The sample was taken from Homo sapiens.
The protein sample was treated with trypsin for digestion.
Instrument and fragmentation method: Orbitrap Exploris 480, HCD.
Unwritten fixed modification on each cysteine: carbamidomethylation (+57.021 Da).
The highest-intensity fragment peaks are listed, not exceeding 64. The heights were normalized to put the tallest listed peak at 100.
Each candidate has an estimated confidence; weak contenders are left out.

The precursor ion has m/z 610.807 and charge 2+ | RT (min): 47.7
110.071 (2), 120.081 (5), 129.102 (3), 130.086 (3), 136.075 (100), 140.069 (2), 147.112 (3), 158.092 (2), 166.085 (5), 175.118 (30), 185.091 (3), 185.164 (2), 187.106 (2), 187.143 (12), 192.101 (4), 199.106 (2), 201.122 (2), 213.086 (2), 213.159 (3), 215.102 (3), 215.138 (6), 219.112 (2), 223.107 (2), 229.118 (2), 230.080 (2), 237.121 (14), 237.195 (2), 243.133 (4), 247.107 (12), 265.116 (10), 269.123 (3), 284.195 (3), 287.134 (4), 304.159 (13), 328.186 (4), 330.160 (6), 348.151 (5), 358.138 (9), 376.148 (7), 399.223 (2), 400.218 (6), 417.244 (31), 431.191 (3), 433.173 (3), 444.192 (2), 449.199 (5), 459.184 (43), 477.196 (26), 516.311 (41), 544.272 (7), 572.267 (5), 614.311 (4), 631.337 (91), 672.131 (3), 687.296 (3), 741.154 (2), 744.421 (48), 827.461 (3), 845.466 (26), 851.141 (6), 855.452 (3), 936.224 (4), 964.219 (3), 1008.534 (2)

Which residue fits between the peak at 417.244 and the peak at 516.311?
The step is 99.067; valine (V) has residue mass 99.068 and matches it.

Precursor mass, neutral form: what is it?
First m/z − 1.00728, then × 2: 1219.599 Da.

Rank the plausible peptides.
[Gln->pyro-Glu]-QTYTLDVLER
Conf.: 0.99

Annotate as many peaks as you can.
175.118 y1 | 304.159 y2 | 417.244 y3 | 516.311 y4 | 631.337 y5 | 744.421 y6 | 845.466 y7 | 1008.534 y8 | 213.086 b2 | 376.148 b3 | 477.196 b4 | 158.092 y1-NH3 | 287.134 y2-NH3 | 400.218 y3-NH3 | 614.311 y5-NH3 | 827.461 y7-H2O | 358.138 b3-H2O | 459.184 b4-H2O | 572.267 b5-H2O | 687.296 b6-H2O | 185.091 a2 | 348.151 a3 | 449.199 a4 | 185.164 int VL-CO | 187.106 int DV-CO | 187.143 int TL-CO | 201.122 int LD-CO | 213.159 int VL | 215.102 int DV | 215.138 int TL | 229.118 int LD | 237.121 int TY-CO | 243.133 int LE | 247.107 int TY-H2O | 265.116 int TY | 328.186 int LDV | 136.075 Y immonium

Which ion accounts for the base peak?
mz=136.075; ion=Y immonium; description=the immonium ion of tyrosine

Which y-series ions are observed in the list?
y1, y2, y3, y4, y5, y6, y7 and y8.

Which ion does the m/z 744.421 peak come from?
It is y6 at m/z 744.421: the last 6 residues (LDVLER), charge 1+.

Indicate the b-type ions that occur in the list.
b2, b3 and b4.